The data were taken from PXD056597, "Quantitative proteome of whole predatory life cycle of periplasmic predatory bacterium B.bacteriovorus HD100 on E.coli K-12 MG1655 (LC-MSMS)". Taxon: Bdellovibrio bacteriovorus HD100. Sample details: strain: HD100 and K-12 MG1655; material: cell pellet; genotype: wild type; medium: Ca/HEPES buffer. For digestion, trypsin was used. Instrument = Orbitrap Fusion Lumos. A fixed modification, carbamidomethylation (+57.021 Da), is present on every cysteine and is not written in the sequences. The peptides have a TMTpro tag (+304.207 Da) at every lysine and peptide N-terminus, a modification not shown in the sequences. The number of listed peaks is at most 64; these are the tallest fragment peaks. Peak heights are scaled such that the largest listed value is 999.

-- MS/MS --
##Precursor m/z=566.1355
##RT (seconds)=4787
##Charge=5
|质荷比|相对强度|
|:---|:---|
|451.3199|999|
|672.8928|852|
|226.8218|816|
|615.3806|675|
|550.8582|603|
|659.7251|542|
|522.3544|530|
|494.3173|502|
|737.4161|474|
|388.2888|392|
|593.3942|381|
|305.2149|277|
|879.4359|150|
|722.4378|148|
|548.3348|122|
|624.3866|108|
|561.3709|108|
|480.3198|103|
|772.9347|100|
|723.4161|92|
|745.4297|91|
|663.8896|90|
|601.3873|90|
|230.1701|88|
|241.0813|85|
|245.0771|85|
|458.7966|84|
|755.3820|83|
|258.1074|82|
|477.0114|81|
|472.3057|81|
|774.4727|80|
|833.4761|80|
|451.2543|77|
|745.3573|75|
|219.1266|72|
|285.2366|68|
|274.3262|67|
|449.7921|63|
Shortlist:
1) RQLLTALEDEAKQEAAK (99%)
Mods: only the fixed ones | Explained intensity: 71% | Protein: Ribonuclease Y 1 (rny1, Q6MNQ3) | Residues: 158-174 | Taxon: Bdellovibrio bacteriovorus | Neutral mass: 2825.641 Da
Marked peaks:
- 245.0771: ED internal
- 258.1074: QE internal
- 305.2149: cleaved tag
- 449.7921: b5-H2O(2+)
- 451.3199: y1
- 458.7966: b5(2+)
- 494.3173: b6(2+)
- 522.3544: y2
- 550.8582: b7(2+)
- 561.3709: KQ internal
- 593.3942: y3
- 615.3806: b8(2+)
- 659.7251: b12(3+)
- 663.8896: b9-H2O(2+)
- 672.8928: b9(2+)
- 722.4378: y4
- 737.4161: b10(2+)
- 745.4297: b14(3+)
- 772.9347: b11(2+)
- 833.4761: y5-NH3